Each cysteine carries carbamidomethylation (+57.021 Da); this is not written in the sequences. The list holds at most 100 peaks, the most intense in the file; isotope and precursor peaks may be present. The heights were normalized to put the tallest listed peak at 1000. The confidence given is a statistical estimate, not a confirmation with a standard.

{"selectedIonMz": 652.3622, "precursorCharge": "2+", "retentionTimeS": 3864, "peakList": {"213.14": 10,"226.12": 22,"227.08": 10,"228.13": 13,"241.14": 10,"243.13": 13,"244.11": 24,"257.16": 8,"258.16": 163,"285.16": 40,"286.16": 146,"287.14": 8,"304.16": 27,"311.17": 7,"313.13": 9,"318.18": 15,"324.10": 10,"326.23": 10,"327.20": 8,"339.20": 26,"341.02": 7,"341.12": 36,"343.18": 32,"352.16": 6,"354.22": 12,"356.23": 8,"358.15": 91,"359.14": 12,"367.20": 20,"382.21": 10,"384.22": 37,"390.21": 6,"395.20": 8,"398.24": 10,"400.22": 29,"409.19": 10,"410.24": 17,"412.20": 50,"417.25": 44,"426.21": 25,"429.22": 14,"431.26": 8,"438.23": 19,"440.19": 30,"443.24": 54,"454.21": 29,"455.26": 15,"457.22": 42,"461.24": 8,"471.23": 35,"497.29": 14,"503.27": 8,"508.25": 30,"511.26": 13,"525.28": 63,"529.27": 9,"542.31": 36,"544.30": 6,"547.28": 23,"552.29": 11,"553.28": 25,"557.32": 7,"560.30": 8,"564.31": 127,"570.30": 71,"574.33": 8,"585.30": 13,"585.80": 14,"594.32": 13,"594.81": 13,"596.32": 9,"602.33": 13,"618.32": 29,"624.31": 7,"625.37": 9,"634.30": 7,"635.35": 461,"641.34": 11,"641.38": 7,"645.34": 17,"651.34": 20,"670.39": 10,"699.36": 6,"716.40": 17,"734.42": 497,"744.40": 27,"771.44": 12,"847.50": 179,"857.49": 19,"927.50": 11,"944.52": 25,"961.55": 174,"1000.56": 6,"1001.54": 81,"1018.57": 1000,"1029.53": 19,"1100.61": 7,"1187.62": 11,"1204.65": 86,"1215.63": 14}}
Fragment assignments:
- y9, 1018.57
- y6, 734.42
- y5, 635.35
- y7, 847.50
- y8, 961.55
- a2, 258.16
- b2, 286.16
- y4, 564.31
- WGN internal, 358.15
- y10, 1204.65
- y9-NH3, 1001.54
- b5, 570.30
- y3, 417.25
- b4, 457.22
- GNL internal, 285.16
- GNLV internal, 384.22
- a5, 542.31
- WGNL internal, 471.23
- b3, 343.18
- b4-NH3, 440.19
- y3-NH3, 400.22
- y5-NH3, 618.32
- y2, 304.16
- b5-NH3, 553.28
- y8-NH3, 944.52
- WG internal, 244.11
- y4-NH3, 547.28
- y5++, 318.18
- a4, 429.22
- y10-NH3++, 594.32
- NL internal, 228.13
- y10-NH3++ isotope, 594.81
- LE internal, 243.13
- y10-NH3, 1187.62
- b5-H2O, 552.29
- NLVA internal, 398.24
- NLV internal, 327.20
- y2-NH3, 287.14
- AFLE internal, 461.24
- LVAF internal, 431.26
- b9, 1000.56
- FLE internal, 390.21
Best candidate: VWGNLVAFLER
Est. probability: 99%
Competing matches: none
Modified residues: none | Error: +1.1 ppm | Explained intensity: 81% | Cleavages seen: 9 of 10

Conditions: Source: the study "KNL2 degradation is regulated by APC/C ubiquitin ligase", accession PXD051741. The origin of the sample is Arabidopsis thaliana. Experimental condition: extract: IgG bead affinity purification, in-gel tryptic digest. The enzyme used for digestion was trypsin. The experiment used maXis as its mass spectrometer.